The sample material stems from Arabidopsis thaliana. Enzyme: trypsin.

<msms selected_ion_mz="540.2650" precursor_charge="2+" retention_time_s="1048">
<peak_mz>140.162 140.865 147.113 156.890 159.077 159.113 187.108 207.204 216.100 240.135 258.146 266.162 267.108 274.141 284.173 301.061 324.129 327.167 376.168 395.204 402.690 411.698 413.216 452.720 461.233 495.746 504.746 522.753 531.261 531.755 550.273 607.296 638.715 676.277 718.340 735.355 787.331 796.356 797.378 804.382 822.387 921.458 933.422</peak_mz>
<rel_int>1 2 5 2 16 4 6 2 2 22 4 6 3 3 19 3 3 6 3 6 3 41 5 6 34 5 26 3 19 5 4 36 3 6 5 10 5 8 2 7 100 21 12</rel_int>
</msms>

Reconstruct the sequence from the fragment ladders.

Since the precursor at m/z 540.2650 has charge 2+, its neutral mass is 1078.515 Da.

y ions: C-terminus first, starting mass water plus a proton (19.018):
y1 147.113: +128.095 = K
y2 284.173: +137.060 = H
y3 413.216: +129.043 = E
y4 550.273: +137.057 = H
y5 607.296: +57.023 = G
y6 735.355: +128.059 = Q
y7 822.387: +87.032 = S
y8 921.458: +99.071 = V
From the final y ion to the whole peptide (MH+): 158.06 = a gap (could be A + S, or G + T, in either order)

b series, read from the N-terminus, starting from a proton (1.007):
b2 159.077: +158.070 = a gap (could be A + S, or G + T, in either order)
b3 258.146: +99.069 = V
b? 796.356: +538.210 = residues left unassigned
b? 933.422: +137.066 = H
Gap between the last b ion and the whole peptide (MH+, less water): 128.09 = K

From these steps alone: <158.070>VSQGHEHK.

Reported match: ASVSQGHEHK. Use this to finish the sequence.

158.070: AS, 158.069 by calculation
Whole peptide: calculated 1078.516 Da, measured 1078.515.

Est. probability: 0.99
Peak annotations: y(1) = 147.113; y(2) = 284.173; y(3) = 413.216; y(4) = 550.273; y(5) = 607.296; y(6) = 735.355; y(7) = 822.387; y(7)^2 = 411.698; y(8) = 921.458; y(8)^2 = 461.233; y(9)^2 = 504.746; b(2) = 159.077; b(3) = 258.146; b(8) = 796.356; b(9) = 933.422; y(2)-18 = 266.162; y(3)-18 = 395.204; y(7)-18 = 804.382; y(7)-18^2 = 402.690; y(8)-17^2 = 452.720; y(9)-18^2 = 495.746; b(3)-18 = 240.135; b(4)-18 = 327.167; parent-18^2 = 531.261; parent-17^2 = 531.755; internal SV-28 = 159.113; internal SV = 187.108; internal SQ = 216.100; internal HE = 267.108; internal SVS = 274.141; internal GHE = 324.129